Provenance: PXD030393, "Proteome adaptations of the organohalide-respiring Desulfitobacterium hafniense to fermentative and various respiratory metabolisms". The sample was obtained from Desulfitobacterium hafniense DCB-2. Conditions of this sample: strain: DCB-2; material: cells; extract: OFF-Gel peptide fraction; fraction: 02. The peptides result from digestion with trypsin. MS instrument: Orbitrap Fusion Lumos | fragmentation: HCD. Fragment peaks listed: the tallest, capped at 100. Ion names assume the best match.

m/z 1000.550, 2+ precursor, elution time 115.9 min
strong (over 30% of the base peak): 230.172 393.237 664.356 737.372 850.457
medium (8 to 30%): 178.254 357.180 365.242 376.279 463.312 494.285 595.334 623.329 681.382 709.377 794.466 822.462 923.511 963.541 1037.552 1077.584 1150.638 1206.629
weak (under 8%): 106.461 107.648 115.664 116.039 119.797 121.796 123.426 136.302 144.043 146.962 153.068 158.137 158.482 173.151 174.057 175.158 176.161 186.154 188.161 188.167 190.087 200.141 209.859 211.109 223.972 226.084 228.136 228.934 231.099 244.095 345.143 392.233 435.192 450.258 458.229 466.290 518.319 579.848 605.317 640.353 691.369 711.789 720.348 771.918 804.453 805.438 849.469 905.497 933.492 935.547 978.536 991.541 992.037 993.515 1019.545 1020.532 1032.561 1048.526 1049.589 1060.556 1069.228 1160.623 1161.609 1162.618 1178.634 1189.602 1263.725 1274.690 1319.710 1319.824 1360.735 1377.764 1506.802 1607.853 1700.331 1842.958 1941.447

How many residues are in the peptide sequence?
A total of 12 residues.

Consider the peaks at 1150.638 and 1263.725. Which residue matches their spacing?
Taking the difference yields 113.087, in agreement with leucine or isoleucine (L/I), residue mass 113.084.

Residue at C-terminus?
Lysine, K.

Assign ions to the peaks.
376.279: y1 +K[TMT6plex]
463.312: y2 +S
681.382: y3 +W[Dioxidation]
794.466: y4 +I
923.511: y5 +E
1037.552: y6 +N
1150.638: y7 +L
1263.725: y8 +I
1377.764: y9 +N
1506.802: y10 +E
1607.853: y11 +T
393.237: b1 +[TMT6plex]-Y
494.285: b2 +T
623.329: b3 +E
737.372: b4 +N
850.457: b5 +I
963.541: b6 +L
1077.584: b7 +N
1206.629: b8 +E
1319.710: b9 +I
664.356: y3-NH3
905.497: y5-H2O
1019.545: y6-H2O
1020.532: y6-NH3
1360.735: y9-NH3
605.317: b3-H2O
720.348: b4-NH3
1060.556: b7-NH3
1189.602: b8-NH3
365.242: a1
466.290: a2
595.334: a3
709.377: a4
822.462: a5
935.547: a6
1049.589: a7
1178.634: a8
991.541: parent-H2O 2+
992.037: parent-NH3 2+
200.141: internal NI-CO
226.084: internal EN-H2O
228.136: internal NI
231.099: internal TE
244.095: internal EN
345.143: internal TEN
357.180: internal ENI
458.229: internal TENI
230.172: whole tag

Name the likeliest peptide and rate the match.
[TMT6plex]-YTENILNEIW[Dioxidation]SK[TMT6plex]
Reliability: 0.90

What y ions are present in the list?
y1, y2, y3, y4, y5, y6, y7, y8, y9, y10 and y11.